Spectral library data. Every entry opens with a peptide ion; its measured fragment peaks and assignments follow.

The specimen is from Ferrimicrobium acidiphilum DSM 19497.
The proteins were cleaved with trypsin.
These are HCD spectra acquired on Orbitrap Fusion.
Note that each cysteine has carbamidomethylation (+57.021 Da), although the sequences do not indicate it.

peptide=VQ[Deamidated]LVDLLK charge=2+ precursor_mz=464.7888
113.400,4
118.792,4
118.937,4
147.114,6 [y1]
153.932,6
159.406,5
173.277,5
173.404,40
201.123,47 [a2]
219.747,7
227.554,6
229.118,46 [b2]
239.232,6
307.842,6
328.186,13 [int(LVD)]
333.107,7
342.202,10 [b3]
360.144,7
373.281,9 [y3]
441.270,12 [b4]
481.831,7
488.309,19 [y4]
495.875,7
587.378,32 [y5]
700.462,100 [y6]
829.507,54 [y7]
Confidence: very high

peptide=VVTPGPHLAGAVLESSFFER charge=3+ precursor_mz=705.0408
171.149,39 [a2]
175.119,7 [y1]
199.144,40 [b2]
201.123,3 [int(VT)]
215.138,4 [int(LE-CO)]
243.134,8 [int(LE)]
256.165,3
300.192,16 [b3]
304.162,4 [y2]
451.237,19 [y3]
451.752,4
491.780,7 [b11-H2O^2]
500.783,11 [b11^2]
502.281,5 [int(PGPHL)]
507.795,3
521.786,4
541.315,5 [b12-H2O^2]
550.318,5 [b12^2]
572.313,4
572.822,4
573.317,8 [int(PGPHLA)]
598.300,18 [y4]
630.332,3
647.371,3
671.383,4 [b14^2]
674.376,3
685.334,27 [y5]
701.380,6
754.356,4 [y6-H2O]
772.366,84 [y6]
800.446,17
802.429,13
830.433,8 [y15^2]
858.944,10 [y16^2]
859.441,13 [y16^2 M+1]
872.495,3 [b9]
883.400,9 [y7-H2O]
898.459,4 [y17-H2O^2]
898.964,7 [y17-NH3^2]
899.478,3
901.416,80 [y7]
907.469,69 [y17^2]
907.970,100 [y17^2 M+1]
913.531,6
935.981,4
936.480,6
940.475,3
948.987,8 [y18-H2O^2]
949.486,14 [y18-NH3^2]
957.993,62 [y18^2]
958.493,97 [y18^2 M+1]
996.484,5 [y8-H2O]
1000.560,35 [b11]
1008.029,7
1014.497,50 [y8]
1042.575,7
1081.621,5 [b12-H2O]
1099.629,54 [b12]
1113.573,10 [y9]
1143.613,3
1212.719,11 [b13]
1241.618,12 [y11]
1312.658,12 [y12]
1425.743,6 [y13]
Confidence: very high

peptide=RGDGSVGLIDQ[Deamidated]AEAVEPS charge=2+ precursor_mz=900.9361
151.155,11
173.405,23
199.180,16
203.103,68 [y2]
285.501,10
370.544,11
479.192,13
550.281,19 [b11^2]
585.794,19 [b12^2]
636.324,12
650.316,37 [b13^2]
661.366,17
662.371,18
685.835,20 [b14^2]
742.392,16 [b8]
855.468,34 [b9]
970.492,26 [b10]
1170.569,19 [b12]
1299.627,30 [b13]
1370.655,35 [b14]
1442.707,15
1469.724,38 [b15]
1571.762,15
1598.761,100 [b16]
Confidence: very high

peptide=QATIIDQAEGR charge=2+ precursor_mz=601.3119
172.108,5 [a2]
173.406,6
182.093,6 [b2-H2O]
182.872,3
200.102,12 [b2]
203.102,3
232.139,7 [y2]
260.689,3
269.071,4
283.140,8 [b3-H2O]
290.147,8
351.202,7
369.214,12
379.198,9
390.107,4
396.222,6 [b4-H2O]
397.209,13 [b4-NH3]
414.235,5 [b4]
432.218,5 [y4]
489.767,4
543.799,24
560.279,15 [y5]
583.303,8
583.802,10
592.307,100 [parent-H2O^2]
624.337,4 [b6-H2O]
675.305,53 [y6]
766.704,4
788.389,61 [y7]
901.471,20 [y8]
912.482,7
930.489,6
1000.429,7
1002.520,43 [y9]
1027.503,6 [b10]
1064.747,5
Confidence: very high